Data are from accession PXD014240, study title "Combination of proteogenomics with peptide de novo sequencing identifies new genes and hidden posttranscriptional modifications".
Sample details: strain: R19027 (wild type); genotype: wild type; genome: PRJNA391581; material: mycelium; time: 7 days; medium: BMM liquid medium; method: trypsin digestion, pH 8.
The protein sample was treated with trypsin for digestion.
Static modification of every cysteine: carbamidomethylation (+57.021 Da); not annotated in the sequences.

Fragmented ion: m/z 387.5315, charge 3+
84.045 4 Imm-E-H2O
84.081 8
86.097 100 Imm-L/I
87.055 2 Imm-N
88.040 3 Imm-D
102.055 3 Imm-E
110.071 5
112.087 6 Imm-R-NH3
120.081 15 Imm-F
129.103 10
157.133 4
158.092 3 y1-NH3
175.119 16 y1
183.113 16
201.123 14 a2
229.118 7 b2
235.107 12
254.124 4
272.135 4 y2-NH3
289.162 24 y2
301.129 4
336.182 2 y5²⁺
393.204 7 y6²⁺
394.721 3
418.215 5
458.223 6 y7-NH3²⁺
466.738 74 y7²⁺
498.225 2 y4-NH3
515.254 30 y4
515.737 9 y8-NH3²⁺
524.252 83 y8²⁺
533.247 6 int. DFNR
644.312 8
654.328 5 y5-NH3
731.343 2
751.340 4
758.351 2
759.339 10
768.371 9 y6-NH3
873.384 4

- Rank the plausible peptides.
  LDFNRPENR
Confidence: 0.99

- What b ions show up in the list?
  b2.

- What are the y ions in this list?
  y1, y2, y4, y5, y6, y7 and y8.